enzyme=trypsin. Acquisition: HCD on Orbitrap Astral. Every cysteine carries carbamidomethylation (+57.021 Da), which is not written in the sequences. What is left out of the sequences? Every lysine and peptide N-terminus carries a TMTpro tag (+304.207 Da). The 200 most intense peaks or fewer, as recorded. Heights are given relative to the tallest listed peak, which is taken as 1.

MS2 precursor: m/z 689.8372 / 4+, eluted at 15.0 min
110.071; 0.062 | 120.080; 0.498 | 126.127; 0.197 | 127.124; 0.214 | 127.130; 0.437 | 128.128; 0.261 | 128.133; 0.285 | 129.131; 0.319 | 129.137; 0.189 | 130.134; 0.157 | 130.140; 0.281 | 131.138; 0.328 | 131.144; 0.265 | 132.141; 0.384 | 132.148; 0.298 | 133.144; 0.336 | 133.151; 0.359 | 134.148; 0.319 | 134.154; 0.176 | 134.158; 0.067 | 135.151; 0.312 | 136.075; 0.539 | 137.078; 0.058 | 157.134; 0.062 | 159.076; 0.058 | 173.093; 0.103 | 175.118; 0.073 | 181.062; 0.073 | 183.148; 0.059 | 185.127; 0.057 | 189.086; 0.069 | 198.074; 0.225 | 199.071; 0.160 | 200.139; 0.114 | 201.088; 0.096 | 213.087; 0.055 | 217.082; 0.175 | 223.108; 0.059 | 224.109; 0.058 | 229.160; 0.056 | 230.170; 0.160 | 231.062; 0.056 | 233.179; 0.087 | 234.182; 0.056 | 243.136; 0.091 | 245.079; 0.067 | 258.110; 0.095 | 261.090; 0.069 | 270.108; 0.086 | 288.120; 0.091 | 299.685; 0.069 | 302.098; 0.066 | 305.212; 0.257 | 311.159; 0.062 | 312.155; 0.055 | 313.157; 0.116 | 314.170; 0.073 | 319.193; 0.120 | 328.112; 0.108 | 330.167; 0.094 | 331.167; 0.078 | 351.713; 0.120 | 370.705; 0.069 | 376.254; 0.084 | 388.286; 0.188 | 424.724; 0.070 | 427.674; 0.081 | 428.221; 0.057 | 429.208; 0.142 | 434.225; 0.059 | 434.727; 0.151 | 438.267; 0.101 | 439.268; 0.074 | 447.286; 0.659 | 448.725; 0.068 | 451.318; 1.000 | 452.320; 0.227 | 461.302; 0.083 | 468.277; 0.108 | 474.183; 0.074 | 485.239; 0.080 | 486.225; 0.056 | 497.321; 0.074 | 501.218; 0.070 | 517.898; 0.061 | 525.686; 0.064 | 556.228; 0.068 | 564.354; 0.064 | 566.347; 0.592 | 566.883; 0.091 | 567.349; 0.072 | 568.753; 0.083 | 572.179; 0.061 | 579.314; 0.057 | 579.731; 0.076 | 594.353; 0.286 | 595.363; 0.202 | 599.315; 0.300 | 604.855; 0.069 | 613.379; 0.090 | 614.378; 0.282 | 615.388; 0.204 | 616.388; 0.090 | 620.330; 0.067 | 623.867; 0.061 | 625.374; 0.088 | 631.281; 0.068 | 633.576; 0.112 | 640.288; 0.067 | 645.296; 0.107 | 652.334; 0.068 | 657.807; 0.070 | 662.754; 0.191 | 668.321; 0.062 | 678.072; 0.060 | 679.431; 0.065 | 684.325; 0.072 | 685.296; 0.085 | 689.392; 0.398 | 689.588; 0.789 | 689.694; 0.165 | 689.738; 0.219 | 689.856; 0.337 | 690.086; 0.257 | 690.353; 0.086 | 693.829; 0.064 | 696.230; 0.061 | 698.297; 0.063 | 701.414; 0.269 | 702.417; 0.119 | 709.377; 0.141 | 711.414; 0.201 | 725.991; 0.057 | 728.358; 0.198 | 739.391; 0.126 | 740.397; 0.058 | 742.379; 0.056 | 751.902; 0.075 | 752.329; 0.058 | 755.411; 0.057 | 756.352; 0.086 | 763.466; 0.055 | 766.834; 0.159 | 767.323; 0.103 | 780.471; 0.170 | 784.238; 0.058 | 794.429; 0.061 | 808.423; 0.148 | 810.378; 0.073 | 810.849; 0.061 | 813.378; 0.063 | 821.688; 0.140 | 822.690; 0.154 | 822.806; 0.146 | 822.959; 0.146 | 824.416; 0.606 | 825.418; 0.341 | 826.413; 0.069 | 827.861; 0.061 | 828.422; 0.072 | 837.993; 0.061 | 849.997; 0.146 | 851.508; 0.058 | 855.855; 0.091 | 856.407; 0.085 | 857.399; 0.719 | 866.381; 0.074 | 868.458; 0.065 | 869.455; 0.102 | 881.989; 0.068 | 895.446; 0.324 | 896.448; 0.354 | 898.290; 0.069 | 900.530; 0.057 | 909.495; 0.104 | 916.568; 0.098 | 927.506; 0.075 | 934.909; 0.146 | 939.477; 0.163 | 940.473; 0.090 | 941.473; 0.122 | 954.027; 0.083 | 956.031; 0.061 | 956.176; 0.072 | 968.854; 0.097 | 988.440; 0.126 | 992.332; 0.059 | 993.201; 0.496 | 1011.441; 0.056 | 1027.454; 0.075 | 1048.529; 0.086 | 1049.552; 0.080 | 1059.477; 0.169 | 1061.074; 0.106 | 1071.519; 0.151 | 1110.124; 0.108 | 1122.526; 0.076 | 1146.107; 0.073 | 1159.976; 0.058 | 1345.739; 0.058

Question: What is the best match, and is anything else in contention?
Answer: YMEEMADTADAIEMATLDK
Reliability: confident, 99%

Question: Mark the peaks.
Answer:
- 451.318: y1
- 857.399: b4
- 566.347: y2
- 136.075: Imm-Y
- 127.130: tag reporter
- 132.141: tag reporter
- 133.151: tag reporter
- 133.144: tag reporter
- 131.138: tag reporter
- 129.131: tag reporter
- 134.148: tag reporter
- 135.151: tag reporter
- 599.315: b2
- 132.148: tag reporter
- 128.133: tag reporter
- 130.140: tag reporter
- 131.144: tag reporter
- 128.128: tag reporter
- 305.212: whole tag
- 452.320: y1 isotope
- 127.124: tag reporter
- 728.358: b3
- 126.127: tag reporter
- 129.137: tag reporter
- 134.154: tag reporter
- 780.471: y4
- 1059.477: b6
- 130.134: tag reporter
- 988.440: b5
- 468.277: b1
- 330.167: internal-TLD
- 288.120: internal-ADT
- 270.108: internal-ADT-H2O
- 314.170: internal-AIE
- 567.349: y2 isotope
- 134.158: tag reporter
- 679.431: y3
- 851.508: y5
- 137.078: Imm-Y isotope
- 312.155: internal-TLD-H2O

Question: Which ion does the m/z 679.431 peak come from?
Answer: m/z 679.431 is identified as y3, representing the last 3 residues (LDK), charge 1+.